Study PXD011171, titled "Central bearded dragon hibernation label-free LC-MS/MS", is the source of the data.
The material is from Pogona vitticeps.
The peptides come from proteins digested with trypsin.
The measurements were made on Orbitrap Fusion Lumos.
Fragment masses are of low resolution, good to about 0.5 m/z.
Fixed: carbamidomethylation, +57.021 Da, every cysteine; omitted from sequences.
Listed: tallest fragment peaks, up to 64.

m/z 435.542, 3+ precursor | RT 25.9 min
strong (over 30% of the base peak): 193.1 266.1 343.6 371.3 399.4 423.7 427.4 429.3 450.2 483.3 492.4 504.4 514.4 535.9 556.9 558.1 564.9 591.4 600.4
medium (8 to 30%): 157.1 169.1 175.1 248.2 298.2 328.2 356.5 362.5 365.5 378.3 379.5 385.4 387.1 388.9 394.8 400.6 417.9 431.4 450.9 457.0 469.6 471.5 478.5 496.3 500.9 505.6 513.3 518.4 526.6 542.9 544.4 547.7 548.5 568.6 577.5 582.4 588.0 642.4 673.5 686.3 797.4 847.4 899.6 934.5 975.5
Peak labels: 193.1 y2, 266.1 b2, 429.3 b3, 686.3 b5, 343.6 b5^2, 492.4 b8^2, 556.9 b9^2, 600.4 b10^2, 483.3 b8-H2O^2, 591.4 b10-H2O^2
Candidate: HKYEKPAEESS
Confidence in the match: confident, 99%
Modifications: none; Backbone bonds with an ion: 6 of 10; Protein's organism: Pogona vitticeps; Precursor neutral mass: 1303.604 Da